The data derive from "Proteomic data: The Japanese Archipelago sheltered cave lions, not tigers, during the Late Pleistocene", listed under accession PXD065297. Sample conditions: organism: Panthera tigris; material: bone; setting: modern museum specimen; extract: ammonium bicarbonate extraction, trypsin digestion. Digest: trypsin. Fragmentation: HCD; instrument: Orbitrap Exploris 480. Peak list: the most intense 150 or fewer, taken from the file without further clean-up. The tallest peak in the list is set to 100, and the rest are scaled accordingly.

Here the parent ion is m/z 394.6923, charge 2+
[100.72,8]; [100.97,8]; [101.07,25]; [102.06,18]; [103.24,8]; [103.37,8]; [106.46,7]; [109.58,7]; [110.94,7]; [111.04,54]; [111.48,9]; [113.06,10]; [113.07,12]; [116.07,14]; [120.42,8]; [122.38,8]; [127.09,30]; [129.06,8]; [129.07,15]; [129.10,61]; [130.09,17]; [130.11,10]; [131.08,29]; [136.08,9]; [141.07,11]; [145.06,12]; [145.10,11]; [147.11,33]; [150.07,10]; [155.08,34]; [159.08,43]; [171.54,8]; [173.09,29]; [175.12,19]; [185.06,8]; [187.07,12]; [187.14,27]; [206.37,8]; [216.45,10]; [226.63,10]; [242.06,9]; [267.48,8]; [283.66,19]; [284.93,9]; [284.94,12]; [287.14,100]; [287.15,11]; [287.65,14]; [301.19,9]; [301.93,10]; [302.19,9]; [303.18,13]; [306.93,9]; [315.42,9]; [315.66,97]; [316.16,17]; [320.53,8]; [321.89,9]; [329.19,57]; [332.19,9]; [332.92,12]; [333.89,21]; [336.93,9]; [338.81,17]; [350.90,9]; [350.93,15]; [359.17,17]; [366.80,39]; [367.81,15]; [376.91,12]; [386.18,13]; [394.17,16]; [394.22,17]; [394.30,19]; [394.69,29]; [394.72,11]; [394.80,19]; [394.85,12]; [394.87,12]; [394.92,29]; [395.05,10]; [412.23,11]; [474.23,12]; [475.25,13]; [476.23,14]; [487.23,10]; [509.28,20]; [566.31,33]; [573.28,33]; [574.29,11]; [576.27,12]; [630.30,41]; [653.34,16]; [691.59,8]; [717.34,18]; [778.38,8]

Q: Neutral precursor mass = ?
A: 787.370 Da, where the mass equals 2 times (m/z − 1.00728).

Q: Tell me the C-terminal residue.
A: Arginine, i.e. R.

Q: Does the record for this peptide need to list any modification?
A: Yes - oxidation on M5.

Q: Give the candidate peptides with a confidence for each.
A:
1. ASGPM[Oxidation]GPR (prob. 95%)

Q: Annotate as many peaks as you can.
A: {"131.08": "a2+", "141.07": "b2-H2O+", "159.08": "b2+", "175.12": "y1+", "283.66": "y6-CH4SO++", "287.14": "y5++", "287.65": "y5++ 13C", "315.66": "y6++", "316.16": "y6++ 13C", "329.19": "y3+", "359.17": "y7++", "386.18": "p-NH3++", "412.23": "y4-CH4SO+", "476.23": "y4+", "509.28": "y5-CH4SO+", "566.31": "y6-CH4SO+", "573.28": "y5+", "574.29": "y5+ 13C", "630.30": "y6+", "653.34": "y7-CH4SO+", "717.34": "y7+"}

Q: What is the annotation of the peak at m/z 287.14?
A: That's y5++ at m/z 287.14, in other words the last 5 residues (PMGPR), charge 2+.